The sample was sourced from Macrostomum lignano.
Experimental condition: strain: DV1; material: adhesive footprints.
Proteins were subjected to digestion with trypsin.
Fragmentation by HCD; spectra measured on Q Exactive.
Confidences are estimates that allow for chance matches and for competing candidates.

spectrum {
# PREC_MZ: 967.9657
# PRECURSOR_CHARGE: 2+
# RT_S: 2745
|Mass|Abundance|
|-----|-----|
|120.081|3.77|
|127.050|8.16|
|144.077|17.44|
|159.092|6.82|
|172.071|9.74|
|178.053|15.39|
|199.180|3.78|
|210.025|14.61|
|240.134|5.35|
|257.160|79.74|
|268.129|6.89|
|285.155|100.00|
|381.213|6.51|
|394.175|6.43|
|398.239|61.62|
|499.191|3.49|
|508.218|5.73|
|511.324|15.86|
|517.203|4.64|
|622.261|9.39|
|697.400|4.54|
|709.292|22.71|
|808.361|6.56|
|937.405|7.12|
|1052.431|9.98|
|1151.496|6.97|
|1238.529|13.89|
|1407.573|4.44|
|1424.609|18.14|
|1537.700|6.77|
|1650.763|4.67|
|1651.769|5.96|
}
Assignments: [(394.175, "y3 +C(cam)SK"), (508.218, "y4 +N"), (622.261, "y5 +N"), (709.292, "y6 +S"), (808.361, "y7 +V"), (937.405, "y8 +E"), (1052.431, "y9 +D"), (1151.496, "y10 +V"), (1238.529, "y11 +S"), (1424.609, "y12 +W"), (1537.700, "y13 +I"), (1650.763, "y14 +L"), (172.071, "b1 +(cam)-N"), (285.155, "b2 +I"), (398.239, "b3 +L"), (511.324, "b4 +I"), (697.400, "b5 +W"), (1407.573, "y12-NH3"), (268.129, "b2-NH3"), (381.213, "b3-NH3"), (144.077, "a1"), (257.160, "a2"), (159.092, "immonium W"), (1651.769, "y14 iso1")]
Leading candidate: (cam)-NILIWSVDEVSNNC(cam)SK
Match probability: 0.85
Also possible: nothing close
Mods: carbamidomethylation on the N-terminus and carbamidomethylation on C14
Monoisotopic mass: 1933.9204 Da
Precursor mass error: -1.8 ppm
Bonds covered: 13 of 15
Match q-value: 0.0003
Neutral mass: 1933.917 Da
Order not shown by the fragments: C14-K16